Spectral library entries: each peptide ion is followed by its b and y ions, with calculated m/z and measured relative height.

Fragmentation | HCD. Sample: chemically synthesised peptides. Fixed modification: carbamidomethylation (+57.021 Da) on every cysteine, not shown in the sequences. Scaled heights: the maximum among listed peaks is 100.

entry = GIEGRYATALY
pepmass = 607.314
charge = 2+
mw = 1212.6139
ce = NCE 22
"peak_mz","Rel. Int.","annotation"
"171.113","6","b2"
"182.081","39","y1"
"295.165","27","y2"
"300.155","1","b3"
"366.202","3","y3"
"374.193","1","b7++"
"424.717","3","b8++"
"460.235","36","b9++"
"467.250","3","y4"
"513.278","3","b5"
"516.777","24","b10++"
"522.261","2","y9++"
"676.341","1","b6"
"747.378","10","b7"
"848.426","14","b8"
"857.452","1","y7"
"914.473","6","y8"
"919.463","100","b9"
"1032.547","53","b10"
"1043.516","10","y9"
END

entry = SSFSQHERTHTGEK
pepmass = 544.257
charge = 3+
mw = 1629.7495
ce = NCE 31
"peak_mz","Rel. Int.","annotation"
"147.113","17","y1"
"175.071","24","b2"
"333.177","10","y3"
"434.225","11","y4"
"479.241","6","y8++"
"480.220","8","b8++"
"547.771","25","y9++"
"571.283","9","y5"
"611.800","15","y10++"
"655.316","85","y11++"
"728.850","100","y12++"
"742.829","15","b13++"
"772.366","26","y13++"
END

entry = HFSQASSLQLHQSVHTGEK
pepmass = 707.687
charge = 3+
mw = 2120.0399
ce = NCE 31
"peak_mz","Rel. Int.","annotation"
"147.113","10","y1"
"285.135","100","b2"
"286.135","10","b5++"
"333.177","11","y3"
"434.225","38","y4"
"511.754","24","y9++"
"571.283","36","y5"
"618.810","9","b11++"
"732.384","6","y13++"
"745.326","8","b7"
"757.384","27","y7"
"775.889","10","b14++"
"775.900","10","y14++"
"811.418","8","y15++"
"844.419","7","b15++"
"858.410","7","b8"
"885.442","28","y8"
"918.964","96","y17++"
"986.469","11","b9"
"992.498","39","y18++"
"1022.501","38","y9"
"1099.553","12","b10"
"1135.585","7","y10"
END

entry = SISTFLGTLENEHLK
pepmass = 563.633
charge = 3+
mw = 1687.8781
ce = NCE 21
"peak_mz","Rel. Int.","annotation"
"147.113","1","y1"
"201.123","18","b2"
"260.197","1","y2"
"288.155","2","b3"
"385.196","1","y6++"
"397.256","1","y3"
"441.738","1","y7++"
"492.261","1","y8++"
"520.772","2","y9++"
"526.298","1","y4"
"536.271","1","b5"
"577.314","4","y10++"
"640.341","1","y5"
"650.848","7","y11++"
"701.372","6","y12++"
"744.888","100","y13++"
"769.384","3","y6"
"801.430","1","y14++"
"882.468","1","y7"
"983.516","1","y8"
"1040.537","4","y9"
"1153.621","1","y10"
"1300.690","1","y11"
END

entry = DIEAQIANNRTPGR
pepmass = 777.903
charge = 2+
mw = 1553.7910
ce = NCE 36
"peak_mz","Rel. Int.","annotation"
"175.119","31","y1"
"229.118","50","b2"
"329.193","42","y3"
"358.161","59","b3"
"429.198","29","b4"
"430.241","21","y4"
"443.236","3","y8++"
"499.778","7","y9++"
"557.257","14","b5"
"563.807","5","y10++"
"599.326","52","y11++"
"663.847","11","y12++"
"670.341","10","b6"
"720.389","100","y13++"
"741.378","3","b7"
"814.428","3","y7"
"885.465","10","y8"
"1125.565","8","b10"
"1226.612","4","b11"
"1380.687","9","b13"
END

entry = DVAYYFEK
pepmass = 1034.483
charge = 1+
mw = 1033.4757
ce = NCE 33
"peak_mz","Rel. Int.","annotation"
"147.113","13","y1"
"215.103","35","b2"
"276.155","18","y2"
"286.140","100","b3"
"423.224","47","y3"
"449.203","43","b4"
"586.287","36","y4"
"612.266","12","b5"
"749.350","16","y5"
"759.335","3","b6"
"820.388","9","y6"
"888.377","1","b7"
"919.456","2","y7"
END

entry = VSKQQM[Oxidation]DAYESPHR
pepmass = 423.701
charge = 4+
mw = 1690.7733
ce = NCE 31
"peak_mz","Rel. Int.","annotation"
"137.082","7","y3+++"
"156.593","3","y2++"
"175.119","31","y1"
"187.108","7","b2"
"205.119","24","y3++"
"248.635","14","y4++"
"312.178","18","y2"
"313.156","3","y5++"
"394.688","11","y6++"
"409.231","81","y3"
"417.195","4","b7++"
"430.206","5","y7++"
"452.713","4","b8++"
"487.720","3","y8++"
"496.263","100","y4"
"531.576","3","y13+++"
"561.238","2","y9++"
"625.305","91","y5"
"689.296","1","y11++"
"788.369","60","y6"
"859.406","10","y7"
"904.419","3","b8"
"974.433","6","y8"
END

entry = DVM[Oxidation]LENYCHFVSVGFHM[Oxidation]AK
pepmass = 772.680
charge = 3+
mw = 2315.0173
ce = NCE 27
"peak_mz","Rel. Int.","annotation"
"147.113","4","y1"
"215.103","26","b2"
"362.138","67","b3"
"365.185","5","y3"
"475.222","11","b4"
"502.244","5","y4"
"604.265","5","b5"
"638.319","5","y11++"
"649.313","4","y5"
"706.334","29","y6"
"718.334","12","y12++"
"799.866","10","y13++"
"805.403","5","y7"
"856.887","38","y14++"
"892.435","42","y8"
"921.409","75","y15++"
"977.951","100","y16++"
"991.503","20","y9"
"1051.468","60","y17++"
"1138.571","12","y10"
END

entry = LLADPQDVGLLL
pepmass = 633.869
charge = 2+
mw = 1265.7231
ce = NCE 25
"peak_mz","Rel. Int.","annotation"
"132.102","15","y1"
"227.175","12","b2"
"245.186","59","y2"
"413.239","8","b4"
"753.378","4","b7"
"852.446","17","b8"
"854.498","7","y8"
"909.468","51","b9"
"1022.552","100","b10"
"1040.562","3","y10"
"1135.636","14","b11"
END

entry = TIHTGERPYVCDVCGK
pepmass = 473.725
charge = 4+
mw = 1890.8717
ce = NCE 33
"peak_mz","Rel. Int.","annotation"
"147.113","40","y1"
"204.134","47","y2"
"215.139","16","b2"
"232.120","2","y4++"
"352.198","26","b3"
"364.165","100","y3"
"369.649","8","y6++"
"398.209","10","b7++"
"446.735","9","b8++"
"453.246","8","b4"
"463.233","39","y4"
"510.267","5","b5"
"528.267","78","b9++"
"559.921","3","y14+++"
"577.801","32","b10++"
"578.260","45","y5"
"627.292","2","y10++"
"639.310","3","b6"
"657.817","5","b11++"
"715.330","21","b12++"
"738.291","19","y6"
"770.848","4","y13++"
"795.411","4","b7"
"1055.527","5","b9"
END